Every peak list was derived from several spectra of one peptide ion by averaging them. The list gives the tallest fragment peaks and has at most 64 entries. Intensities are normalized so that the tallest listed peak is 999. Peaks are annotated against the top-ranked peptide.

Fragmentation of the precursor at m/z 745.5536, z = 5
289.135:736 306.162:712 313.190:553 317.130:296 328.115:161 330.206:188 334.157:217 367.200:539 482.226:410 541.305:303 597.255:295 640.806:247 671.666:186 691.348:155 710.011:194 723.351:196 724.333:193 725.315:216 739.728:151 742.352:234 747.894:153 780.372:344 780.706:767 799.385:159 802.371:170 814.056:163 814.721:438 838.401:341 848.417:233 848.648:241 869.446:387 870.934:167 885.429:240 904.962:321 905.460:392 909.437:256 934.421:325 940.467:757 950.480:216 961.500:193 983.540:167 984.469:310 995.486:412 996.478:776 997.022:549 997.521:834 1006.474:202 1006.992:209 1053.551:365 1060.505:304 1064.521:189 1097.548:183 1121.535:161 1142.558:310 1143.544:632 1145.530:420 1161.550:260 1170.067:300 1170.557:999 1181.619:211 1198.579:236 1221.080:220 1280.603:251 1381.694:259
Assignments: y3 +GYK 367.200, y4 +D 482.226, y5 +N[Deamidated] 597.255, y6 +Q 725.315, y7 +I 838.401, y8 +A 909.437, y9 +S 996.478, y10 +F 1143.544, y11 +H 1280.603, y11^2 640.806, y15^2 870.934, y18^2 +GSK 1006.992, y18^3 671.666, y19^2 +D 1064.521, y19^3 710.011, y21^3 +PD 780.706, y22^2 +T 1221.080, b2 +WF 334.157, b10 1170.557, y21-H2O^2 1161.550, b7-NH3 802.371, a2 306.162, a10 1142.558, internal AIQ 313.190, internal PDD 328.115
Candidates, best first: {"WFNADKGFGFITPDDGSKDVFVHFSAIQN[Deamidated]DGYK": "high"}
Calculated mass: 3722.7318 Da; From protein: Cold shock protein CspA (cspA, P0A9X9); Residues: 11-43; Protein's organism: Escherichia coli

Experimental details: The biological material was derived from Escherichia coli. Peptides were fragmented with HCD.